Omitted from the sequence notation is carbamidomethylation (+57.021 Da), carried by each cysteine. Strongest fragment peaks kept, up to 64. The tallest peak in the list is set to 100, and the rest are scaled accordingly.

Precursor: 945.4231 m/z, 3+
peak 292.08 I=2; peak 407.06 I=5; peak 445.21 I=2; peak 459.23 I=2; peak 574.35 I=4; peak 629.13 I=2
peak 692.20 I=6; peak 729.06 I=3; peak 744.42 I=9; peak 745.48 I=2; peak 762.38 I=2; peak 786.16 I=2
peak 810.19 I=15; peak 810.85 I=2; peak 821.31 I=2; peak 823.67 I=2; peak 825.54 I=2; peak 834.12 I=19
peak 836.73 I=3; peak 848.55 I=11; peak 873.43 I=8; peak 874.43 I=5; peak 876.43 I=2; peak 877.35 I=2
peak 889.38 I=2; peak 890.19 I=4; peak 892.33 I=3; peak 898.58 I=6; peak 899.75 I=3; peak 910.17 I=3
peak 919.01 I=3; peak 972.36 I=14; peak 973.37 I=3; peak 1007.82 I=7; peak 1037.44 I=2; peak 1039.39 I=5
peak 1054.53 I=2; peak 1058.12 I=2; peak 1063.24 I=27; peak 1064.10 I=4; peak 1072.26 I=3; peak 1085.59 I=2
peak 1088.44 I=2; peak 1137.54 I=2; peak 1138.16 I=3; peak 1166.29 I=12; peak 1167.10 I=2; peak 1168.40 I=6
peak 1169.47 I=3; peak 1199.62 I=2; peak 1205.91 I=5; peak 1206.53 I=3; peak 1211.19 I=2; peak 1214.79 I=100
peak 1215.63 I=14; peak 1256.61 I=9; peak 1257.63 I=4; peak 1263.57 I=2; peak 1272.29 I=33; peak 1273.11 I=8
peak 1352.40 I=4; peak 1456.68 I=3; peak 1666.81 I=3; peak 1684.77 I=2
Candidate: MCDPGMT[Formyl]AFEPEALGNLVEGLDFHR
Posterior probability: 0.90
Competing matches: nothing close
Modifications: formylation on T7; Calculated mass: 2833.2510 Da; Share of listed intensity explained: 73%; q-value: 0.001; Observed mass: 2833.247 Da; Order not shown by the fragments: P11-L14, L17-V18, G20-L21, F23-R25
Peak labels: 292.08 = b2, 407.06 = b3, 459.23 = y3, 574.35 = y4, 692.20 = b6, 744.42 = y6, 745.48 = y6 isotope, 810.19 = y22^3+, 821.31 = b7, 834.12 = y15^2+, 848.55 = y23^3+, 873.43 = y7, 874.43 = y7 isotope, 892.33 = b8, 898.58 = y16^2+, 1039.39 = b9, 1063.24 = y19-H2O^2+, 1072.26 = y19^2+, 1085.59 = y9, 1137.54 = y20^2+, 1166.29 = y21^2+, 1168.40 = b10, 1169.47 = b10 isotope, 1199.62 = y10, 1214.79 = y22^2+, 1256.61 = y11, 1257.63 = y11 isotope, 1272.29 = y23^2+, 1352.40 = y24^2+, 1666.81 = y15

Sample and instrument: Species in the dataset: Mus musculus and Rattus norvegicus. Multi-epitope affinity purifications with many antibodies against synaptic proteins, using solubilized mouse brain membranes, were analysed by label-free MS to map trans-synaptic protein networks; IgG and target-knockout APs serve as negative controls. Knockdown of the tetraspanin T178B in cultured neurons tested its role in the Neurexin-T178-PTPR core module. Recorded for this sample: material: brain membrane fraction; genotype: NRX3 knockout; treatment: affinity purification with anti-NRX3; method: Orbitrap Elite, CID top10. The protease here was trypsin. Fragment ions were generated by CID. The fragment scans are low resolution (about ±0.5 m/z).